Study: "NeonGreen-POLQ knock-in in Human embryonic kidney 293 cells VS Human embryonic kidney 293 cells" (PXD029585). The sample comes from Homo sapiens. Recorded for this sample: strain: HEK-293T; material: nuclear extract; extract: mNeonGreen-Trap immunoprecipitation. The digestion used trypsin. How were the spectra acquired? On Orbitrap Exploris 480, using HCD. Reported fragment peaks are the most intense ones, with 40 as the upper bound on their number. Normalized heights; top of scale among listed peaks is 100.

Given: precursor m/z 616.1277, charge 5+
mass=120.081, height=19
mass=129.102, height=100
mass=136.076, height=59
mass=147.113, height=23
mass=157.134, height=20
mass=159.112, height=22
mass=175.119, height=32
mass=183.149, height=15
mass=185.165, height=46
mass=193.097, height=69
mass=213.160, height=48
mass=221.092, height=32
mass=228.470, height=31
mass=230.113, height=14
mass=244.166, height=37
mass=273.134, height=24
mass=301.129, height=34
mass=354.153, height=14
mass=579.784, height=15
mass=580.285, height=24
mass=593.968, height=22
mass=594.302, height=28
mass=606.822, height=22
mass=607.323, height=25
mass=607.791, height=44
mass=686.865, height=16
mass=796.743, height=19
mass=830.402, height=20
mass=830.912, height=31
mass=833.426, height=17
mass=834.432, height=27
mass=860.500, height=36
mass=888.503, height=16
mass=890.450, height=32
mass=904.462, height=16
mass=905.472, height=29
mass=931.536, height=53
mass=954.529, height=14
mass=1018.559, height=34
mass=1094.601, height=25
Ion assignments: y1-H2O (129.102), a2 (193.097), immonium Y (136.076), y2 (244.166), b2 (221.092), y18^2 (890.450), y18^3 iso1 (594.302), y1 (147.113), y18^3 (593.968), y26^3 (796.743)
Peptide call: GYLGAVKPLAGAAGAPGKGSEKGPPNGMMPAPK
Certainty: tentative, 60%
Alternatives: none